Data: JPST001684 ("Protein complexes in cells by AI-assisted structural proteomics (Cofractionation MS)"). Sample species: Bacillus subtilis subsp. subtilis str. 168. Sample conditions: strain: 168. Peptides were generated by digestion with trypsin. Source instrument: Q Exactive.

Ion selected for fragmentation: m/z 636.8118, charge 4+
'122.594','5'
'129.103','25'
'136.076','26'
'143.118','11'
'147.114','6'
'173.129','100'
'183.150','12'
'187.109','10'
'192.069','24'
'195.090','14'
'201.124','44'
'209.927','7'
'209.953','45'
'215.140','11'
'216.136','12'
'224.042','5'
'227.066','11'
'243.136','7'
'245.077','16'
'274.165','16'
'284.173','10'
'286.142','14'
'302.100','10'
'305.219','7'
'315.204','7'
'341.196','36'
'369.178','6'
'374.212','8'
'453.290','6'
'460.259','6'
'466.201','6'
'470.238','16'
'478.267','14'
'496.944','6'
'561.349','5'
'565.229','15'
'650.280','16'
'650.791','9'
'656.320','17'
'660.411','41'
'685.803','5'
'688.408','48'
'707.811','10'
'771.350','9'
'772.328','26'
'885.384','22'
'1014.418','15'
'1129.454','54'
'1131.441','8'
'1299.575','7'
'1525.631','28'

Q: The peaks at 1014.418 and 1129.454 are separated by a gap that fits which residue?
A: The interval measures 115.036 and matches aspartate (D), residue mass 115.027.

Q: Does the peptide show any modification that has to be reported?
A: No, none.

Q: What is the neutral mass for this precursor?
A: 2543.218 Da, the result of (m/z minus 1.00728) times 4.

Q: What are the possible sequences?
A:
1. VSKYPIISIEDGLDENDWEGHK [near certain]

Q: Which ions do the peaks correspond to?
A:
y1-18	129.103
Imm-Y	136.076
y1	147.114
int(IS-28)	173.129
b2	187.109
int(GH)	195.090
int(IS)	201.124
int(IE-28)	215.140
int(SK)	216.136
int(ED-18)	227.066
int(IE)	243.136
int(ED)	245.077
y2	284.173
int(DGL)	286.142
int(EDG)	302.100
b3	315.204
y3	341.196
int(YPI)	374.212
b4-18	460.259
y4	470.238
b4	478.267
y9(2+)	565.229
y11(2+)	650.280
y5	656.320
a6	660.411
b6	688.408
y12(2+)	707.811
y6	771.350
y13(2+)	772.328
y7	885.384
y8	1014.418
y9	1129.454
y11	1299.575
y13-18	1525.631